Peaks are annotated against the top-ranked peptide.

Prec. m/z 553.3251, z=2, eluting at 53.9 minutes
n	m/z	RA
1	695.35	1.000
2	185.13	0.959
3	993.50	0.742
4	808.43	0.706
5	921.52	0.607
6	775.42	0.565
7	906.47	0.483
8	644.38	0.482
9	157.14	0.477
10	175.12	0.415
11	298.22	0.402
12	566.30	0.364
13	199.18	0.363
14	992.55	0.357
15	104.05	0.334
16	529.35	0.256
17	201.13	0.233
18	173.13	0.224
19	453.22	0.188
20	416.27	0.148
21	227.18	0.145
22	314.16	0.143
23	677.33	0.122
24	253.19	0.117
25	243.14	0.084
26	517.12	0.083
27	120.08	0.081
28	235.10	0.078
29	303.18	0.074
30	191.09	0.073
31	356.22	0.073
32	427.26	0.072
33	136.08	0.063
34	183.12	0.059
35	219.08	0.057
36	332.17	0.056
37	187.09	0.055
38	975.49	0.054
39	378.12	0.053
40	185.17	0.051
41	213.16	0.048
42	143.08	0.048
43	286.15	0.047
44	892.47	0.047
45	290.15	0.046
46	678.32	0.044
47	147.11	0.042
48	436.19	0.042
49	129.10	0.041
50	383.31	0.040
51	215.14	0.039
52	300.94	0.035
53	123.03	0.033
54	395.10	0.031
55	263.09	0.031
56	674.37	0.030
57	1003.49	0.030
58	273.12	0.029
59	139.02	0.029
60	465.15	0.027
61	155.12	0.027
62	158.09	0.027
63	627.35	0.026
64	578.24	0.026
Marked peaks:
y1: 175.12
y2: 290.15
y3: 453.22
y4: 566.30
y5: 695.35
y6: 808.43
y7: 921.52
y8: 992.55
b2: 185.13
b3: 298.22
y1-NH3: 158.09
y2-NH3: 273.12
y3-NH3: 436.19
y5-H2O: 677.33
y5-NH3: 678.32
a2: 157.14
internal-LI-CO: 199.18
internal-IE-CO: 215.14
internal-LI: 227.18
internal-IE: 243.14
internal-LIE: 356.22
internal-ALIE: 427.26
imm Y: 136.08
Interpretation: IALIELYDR
Reliability: 0.99
Formula: C51H84N12O15 | Precursor error: +16.0 ppm | Share of listed intensity explained: 56% | Cleavages seen: 8 of 8 | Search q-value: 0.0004 | Residues whose order the peaks leave open: none
Further peaks fit a co-eluting peptide: ISMMDIIQR [z=2] - b2 201.13, y2 303.18, b3 332.17, y3 416.27, y4 529.35, b5 578.24, y5 644.38, y6 775.42, y7 906.47, y8 993.50

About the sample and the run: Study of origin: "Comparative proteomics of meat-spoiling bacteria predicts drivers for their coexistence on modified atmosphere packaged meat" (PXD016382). Sample conditions: material: bacterial cells; medium: meat simulation medium; time: exponential growth phase. Peptides were produced with trypsin as the protease. The measurements used Q Exactive HF-X as the mass spectrometer and HCD for fragmentation.